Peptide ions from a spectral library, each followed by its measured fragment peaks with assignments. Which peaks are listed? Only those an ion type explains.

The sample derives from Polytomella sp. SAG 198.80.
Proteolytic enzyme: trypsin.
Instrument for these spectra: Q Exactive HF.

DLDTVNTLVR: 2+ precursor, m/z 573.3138
• (175.119 : 1) = y1
• (201.123 : 13) = a2
• (229.118 : 5) = b2
• (344.145 : 3) = b3
• (387.271 : 1) = y3
• (427.184 : 2) = b4-H2O
• (445.191 : 2) = b4
• (488.319 : 3) = y4
• (585.333 : 3) = y5-NH3
• (602.362 : 32) = y5
• (684.404 : 2) = y6-NH3
• (701.429 : 28) = y6
• (802.479 : 37) = y7
• (899.488 : 18) = y8-H2O
• (917.503 : 100) = y8
Confidence: near certain, 99%